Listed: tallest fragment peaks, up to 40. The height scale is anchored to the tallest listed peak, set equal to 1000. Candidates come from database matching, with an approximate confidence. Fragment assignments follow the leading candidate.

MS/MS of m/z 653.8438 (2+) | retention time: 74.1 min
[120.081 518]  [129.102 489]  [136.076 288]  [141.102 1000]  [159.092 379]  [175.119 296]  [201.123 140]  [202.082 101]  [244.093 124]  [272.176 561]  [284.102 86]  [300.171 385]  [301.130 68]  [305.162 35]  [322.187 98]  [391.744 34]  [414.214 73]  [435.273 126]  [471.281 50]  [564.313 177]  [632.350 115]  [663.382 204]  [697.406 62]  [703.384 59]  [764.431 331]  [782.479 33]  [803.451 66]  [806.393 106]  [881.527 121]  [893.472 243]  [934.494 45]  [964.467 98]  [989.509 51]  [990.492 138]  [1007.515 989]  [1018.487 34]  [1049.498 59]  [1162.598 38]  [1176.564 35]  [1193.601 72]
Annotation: 175.119 (y1 +R) | 322.187 (y2 +F) | 435.273 (y3 +L) | 564.313 (y4 +E) | 663.382 (y5 +V) | 764.431 (y6 +T) | 893.472 (y7 +E) | 1007.515 (y8 +N) | 1193.601 (y9 +W) | 300.171 (b2 +LW) | 414.214 (b3 +N) | 305.162 (y2-NH3) | 989.509 (y8-H2O) | 990.492 (y8-NH3) | 1176.564 (y9-NH3) | 272.176 (a2) | 201.123 (TV internal) | 244.093 (NE internal) | 301.130 (WN internal) | 120.081 (imm(F)) | 159.092 (imm(W))
Hits:
1. LWNETVELFR	0.99
Modified residues: none
Molecular formula: C61H91N15O17
Cleavages seen: 9 of 9
Organism: Mus musculus

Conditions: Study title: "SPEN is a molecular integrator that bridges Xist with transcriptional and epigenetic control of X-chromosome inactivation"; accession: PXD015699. The sample originates from Mus musculus. Peptides were produced with trypsin as the protease. The mass spectrometer used was Q Exactive HF-X, with HCD as the fragmentation method.